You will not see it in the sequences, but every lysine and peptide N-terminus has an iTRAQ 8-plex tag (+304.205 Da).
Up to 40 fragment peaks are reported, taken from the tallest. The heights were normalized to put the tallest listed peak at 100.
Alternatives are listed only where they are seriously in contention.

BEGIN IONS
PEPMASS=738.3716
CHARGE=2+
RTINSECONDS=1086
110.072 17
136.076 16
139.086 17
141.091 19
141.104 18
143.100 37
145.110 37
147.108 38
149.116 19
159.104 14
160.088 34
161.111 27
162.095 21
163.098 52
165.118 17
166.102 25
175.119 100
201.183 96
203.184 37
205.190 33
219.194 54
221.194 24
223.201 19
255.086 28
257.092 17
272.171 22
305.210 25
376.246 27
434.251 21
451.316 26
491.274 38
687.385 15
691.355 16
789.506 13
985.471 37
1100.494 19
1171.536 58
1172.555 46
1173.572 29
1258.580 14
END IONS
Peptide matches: {"ADAEFYTAQR": "99%"}
Mods: only the fixed ones; Chemical formula: C58[13C]7H98N17[15N]O21; Monoisotopic mass: 1474.7359 Da; Error: -4.9 ppm; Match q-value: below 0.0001; Taxon: Acanthochromis polyacanthus; Order not shown by the fragments: A3-E4, F5-A8
Interpreted peaks: 175.12 is y1, 985.47 is y8, 1100.49 is y9, 376.25 is b1, 491.27 is b2, 691.36 is b4, 1173.57 is b8, 136.08 is immonium Y, 305.21 is whole tag

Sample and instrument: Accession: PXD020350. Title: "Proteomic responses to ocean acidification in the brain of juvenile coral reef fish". Source species: Acanthochromis polyacanthus. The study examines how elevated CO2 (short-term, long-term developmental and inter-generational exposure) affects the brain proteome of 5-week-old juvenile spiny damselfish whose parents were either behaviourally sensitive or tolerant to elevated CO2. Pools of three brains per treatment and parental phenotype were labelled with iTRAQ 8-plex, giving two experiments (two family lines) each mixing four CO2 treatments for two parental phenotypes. Whole brain proteins from AllPrep flow-through, acetone precipitated, urea lysis, trypsin digestion, Sep-Pak desalting, iTRAQ 8-plex labelling of pooled samples, SCX fractionation into 15 fractions, nanoLC-MS/MS on Q Exactive HF, positive mode, top-10 HCD, three technical replicates. Conditions of this sample: material: whole brain; time: juvenile, 5 weeks old; extract: protein, tryptic peptides, SCX fractionated; mixed channels: control and elevated CO2 (short-term, long-term, inter-generational) for sensitive and tolerant parental phenotypes. The protease used was trypsin. Data acquired on Q Exactive HF.